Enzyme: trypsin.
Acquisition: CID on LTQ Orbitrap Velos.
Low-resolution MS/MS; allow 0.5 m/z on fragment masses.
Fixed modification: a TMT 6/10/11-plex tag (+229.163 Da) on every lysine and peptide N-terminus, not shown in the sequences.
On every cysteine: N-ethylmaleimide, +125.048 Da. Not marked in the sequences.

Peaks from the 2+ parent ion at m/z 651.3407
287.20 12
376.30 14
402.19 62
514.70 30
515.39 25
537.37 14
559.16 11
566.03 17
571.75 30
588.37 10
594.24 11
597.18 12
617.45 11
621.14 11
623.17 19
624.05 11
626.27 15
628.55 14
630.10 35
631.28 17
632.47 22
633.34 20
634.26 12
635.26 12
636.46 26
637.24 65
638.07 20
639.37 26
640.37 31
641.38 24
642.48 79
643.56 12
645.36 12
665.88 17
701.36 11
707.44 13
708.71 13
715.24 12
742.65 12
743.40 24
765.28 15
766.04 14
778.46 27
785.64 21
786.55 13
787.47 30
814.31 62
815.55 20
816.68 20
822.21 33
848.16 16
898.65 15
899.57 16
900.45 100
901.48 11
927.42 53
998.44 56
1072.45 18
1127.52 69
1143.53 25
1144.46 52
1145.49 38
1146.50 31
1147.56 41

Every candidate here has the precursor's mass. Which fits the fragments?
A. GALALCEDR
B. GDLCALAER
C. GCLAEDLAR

Option B, GDLCALAER.

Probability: 99%
Peak annotations:
287.20 → b1
402.19 → b2
515.39 → b3
559.16 → y5
642.48 → p-H2O^2+
743.40 → b4
787.47 → y6
814.31 → b5
900.45 → y7
901.48 → y7 13C
927.42 → b6
998.44 → b7
1127.52 → b8